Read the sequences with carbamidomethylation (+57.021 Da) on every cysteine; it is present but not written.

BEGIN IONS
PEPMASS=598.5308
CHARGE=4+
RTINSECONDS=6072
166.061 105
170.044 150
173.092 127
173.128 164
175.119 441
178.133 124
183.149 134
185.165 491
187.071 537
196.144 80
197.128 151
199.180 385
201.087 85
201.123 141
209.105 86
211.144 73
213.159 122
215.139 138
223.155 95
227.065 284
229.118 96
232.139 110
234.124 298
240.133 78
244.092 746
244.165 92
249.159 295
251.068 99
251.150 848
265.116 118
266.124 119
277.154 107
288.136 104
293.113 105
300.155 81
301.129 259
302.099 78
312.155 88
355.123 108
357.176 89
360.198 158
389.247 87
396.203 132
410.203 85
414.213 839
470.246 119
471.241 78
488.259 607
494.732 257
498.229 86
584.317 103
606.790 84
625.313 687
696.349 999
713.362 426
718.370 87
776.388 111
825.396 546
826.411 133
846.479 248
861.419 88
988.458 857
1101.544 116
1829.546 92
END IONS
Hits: {"LHYLGEFGEDQ[+0.9840]IYEAHQQGR": 0.75, "LHYLGEFGEDQIYEAHQQGR at M+1": 0.20}
A deamidated peptide is hard to tell from a heavier isotope of the unmodified one.
Protein: Marginal zone B- and B1-cell-specific protein (MZB1, Q8WU39) | Organism: Homo sapiens
What each peak is for the leading candidate:
mz,ion
173.092,EA-28 internal
175.119,y1
187.071,GE internal
201.087,EA internal
209.105,AH internal
223.155,a2
232.139,y2
249.159,YL-28 internal
251.150,b2
265.116,YE-28 internal
266.124,HQ internal
277.154,YL internal
293.113,YE internal
300.155,LGE internal
301.129,HY internal
302.099,GED internal
360.198,y3
396.203,b3-18
414.213,b3
470.246,y4-18
488.259,y4
494.732,y8^2+
584.317,b5
606.790,y10-18^2+
625.313,y5
696.349,y6
713.362,b6
825.396,y7
988.458,y8
1101.544,y9

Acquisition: organism=Homo sapiens. Sample conditions: material: colon mucosa biopsy; clinical group: rheumatoid arthritis, gastrointestinal healthy; method: label-free LC-MS/MS, Q Exactive Plus, positive DDA. Fragmentation used: HCD.